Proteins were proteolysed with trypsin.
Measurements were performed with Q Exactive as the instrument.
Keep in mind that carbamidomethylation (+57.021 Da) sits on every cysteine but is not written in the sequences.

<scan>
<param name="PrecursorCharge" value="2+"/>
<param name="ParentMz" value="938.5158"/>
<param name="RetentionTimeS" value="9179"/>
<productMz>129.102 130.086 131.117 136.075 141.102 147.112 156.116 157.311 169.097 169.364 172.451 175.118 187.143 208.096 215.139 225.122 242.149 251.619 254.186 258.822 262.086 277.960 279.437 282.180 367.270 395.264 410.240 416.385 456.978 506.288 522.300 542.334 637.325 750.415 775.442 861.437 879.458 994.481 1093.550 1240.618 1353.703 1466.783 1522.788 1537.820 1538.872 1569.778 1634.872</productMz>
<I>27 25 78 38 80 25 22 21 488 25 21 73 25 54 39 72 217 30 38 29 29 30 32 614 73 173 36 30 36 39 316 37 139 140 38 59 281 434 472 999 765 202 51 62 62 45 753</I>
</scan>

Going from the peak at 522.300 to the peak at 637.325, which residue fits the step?
Observed 115.025, residue mass 115.027, matched to aspartate (D).

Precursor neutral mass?
1875.017 Da. Working: subtract the proton mass 1.00728 from the m/z, then multiply by 2.

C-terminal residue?
Arginine, symbol R.

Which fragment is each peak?
y1 +R: 175.118
y4 +SFL: 522.300
y5 +D: 637.325
y6 +I: 750.415
y7 +E: 879.458
y8 +D: 994.481
y9 +V: 1093.550
y10 +F: 1240.618
y11 +I: 1353.703
y12 +I: 1466.783
y13 +A: 1537.820
y14 +P: 1634.872
b2 +LQ: 242.149
b4 +PA: 410.240
y7-H2O: 861.437
b2-NH3: 225.122
PA-CO internal: 141.102
PA internal: 169.097
PAI internal: 282.180
PAII internal: 395.264
PAIIF internal: 542.334

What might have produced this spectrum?
#1 LQPAIIFVDEIDSFLR (99%)